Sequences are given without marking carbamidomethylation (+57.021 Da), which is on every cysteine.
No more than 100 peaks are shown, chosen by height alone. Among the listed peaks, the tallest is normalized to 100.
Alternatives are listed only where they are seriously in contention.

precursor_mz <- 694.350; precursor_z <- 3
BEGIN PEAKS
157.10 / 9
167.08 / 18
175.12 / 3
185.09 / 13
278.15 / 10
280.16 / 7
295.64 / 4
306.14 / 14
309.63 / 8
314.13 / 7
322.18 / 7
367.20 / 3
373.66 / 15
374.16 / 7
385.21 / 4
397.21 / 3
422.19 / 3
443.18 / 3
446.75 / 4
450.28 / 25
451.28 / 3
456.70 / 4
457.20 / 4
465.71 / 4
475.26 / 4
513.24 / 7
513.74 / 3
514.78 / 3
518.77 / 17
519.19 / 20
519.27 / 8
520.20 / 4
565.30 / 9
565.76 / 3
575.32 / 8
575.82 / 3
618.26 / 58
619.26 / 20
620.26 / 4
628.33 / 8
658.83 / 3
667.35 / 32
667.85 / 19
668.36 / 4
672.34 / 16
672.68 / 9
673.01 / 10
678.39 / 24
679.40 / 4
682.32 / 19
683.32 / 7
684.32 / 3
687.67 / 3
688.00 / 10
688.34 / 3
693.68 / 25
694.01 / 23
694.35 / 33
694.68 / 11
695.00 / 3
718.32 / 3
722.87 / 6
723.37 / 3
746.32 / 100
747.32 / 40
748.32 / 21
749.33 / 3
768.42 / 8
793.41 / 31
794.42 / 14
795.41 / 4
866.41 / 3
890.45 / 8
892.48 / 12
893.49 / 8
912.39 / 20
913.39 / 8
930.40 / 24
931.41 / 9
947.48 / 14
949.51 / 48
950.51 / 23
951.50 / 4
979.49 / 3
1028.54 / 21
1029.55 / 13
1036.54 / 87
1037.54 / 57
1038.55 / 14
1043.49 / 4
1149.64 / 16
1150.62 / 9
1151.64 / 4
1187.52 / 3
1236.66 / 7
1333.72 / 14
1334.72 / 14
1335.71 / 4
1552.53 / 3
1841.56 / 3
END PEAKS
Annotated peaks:
ion	m/z
y1 +R	175.12
y2 +F	322.18
y3 +K	450.28
y4 +D	565.30
y5 +L	678.39
y6 +D	793.41
y6^2	397.21
y7 +V	892.48
y7^2	446.75
y8 +G	949.51
y8^2	475.26
y9 +S	1036.54
y9^2	518.77
y10 +I	1149.64
y10^2	575.32
y11 +S	1236.66
y12 +P	1333.72
y12^2	667.35
y12-17^2	658.83
y13-17^2	722.87
precursor^3	694.35
int PSIS	385.21
y3 13C	451.28
y9^2 13C	519.27
y10^2 13C	575.82
y12^2 13C	667.85
y12^2 13C2	668.36
y5 13C	679.40
precursor^3 13C	694.68
y13-17^2 13C	723.37
y6 13C	794.42
y7 13C	893.49
y8 13C	950.51
y9 13C	1037.54
y9 13C2	1038.55
y12 13C	1334.72
Leading candidate: MM(ox)ELVQPSISGVDLDKFR (medium); M(ox)MELVQPSISGVDLDKFR (very low)
The doubt is over which residue is modified.
From protein: Secretagogin (SCGN, O76038); Position in protein: 229-246; Neutral mass: 2080.028 Da

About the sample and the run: Material from Homo sapiens was analysed. Dissociation method: HCD.